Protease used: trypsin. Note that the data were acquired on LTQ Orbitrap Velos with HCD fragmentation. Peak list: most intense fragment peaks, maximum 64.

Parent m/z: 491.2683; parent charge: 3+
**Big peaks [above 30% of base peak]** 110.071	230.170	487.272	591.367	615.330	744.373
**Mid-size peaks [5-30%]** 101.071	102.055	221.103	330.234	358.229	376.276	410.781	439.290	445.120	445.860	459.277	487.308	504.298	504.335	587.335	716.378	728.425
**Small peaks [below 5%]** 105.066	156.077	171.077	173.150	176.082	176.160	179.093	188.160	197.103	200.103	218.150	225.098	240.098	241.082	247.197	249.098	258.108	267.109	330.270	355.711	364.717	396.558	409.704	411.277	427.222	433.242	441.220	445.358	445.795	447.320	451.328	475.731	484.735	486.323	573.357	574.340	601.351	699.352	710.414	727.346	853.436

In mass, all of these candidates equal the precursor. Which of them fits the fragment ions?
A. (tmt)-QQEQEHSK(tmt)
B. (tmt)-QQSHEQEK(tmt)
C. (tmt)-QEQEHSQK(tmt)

(C)
b and y ions matched in the spectrum: 3 for A, 2 for B and 11 for C.

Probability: 99%
Peak identities: y1 (376.276), y2 (504.335), y3 (591.367), y4 (728.425), y4++ (364.717), b1 (358.229), b2 (487.272), b3 (615.330), b4 (744.373), b5++ (441.220), b6++ (484.735), y2-H2O (486.323), y2-NH3 (487.308), y3-H2O (573.357), y3-NH3 (574.340), y4-H2O (710.414), y4-H2O++ (355.711), b4-NH3 (727.346), b6-H2O++ (475.731), a1 (330.234), a2 (459.277), a3 (587.335), a4 (716.378), internal HS-CO (197.103), internal HS (225.098), internal EQ-H2O (240.098), internal EH-H2O (249.098), internal EQ (258.108), internal EH (267.109), immonium Q (101.071), immonium E (102.055), immonium H (110.071), tag ion (230.170)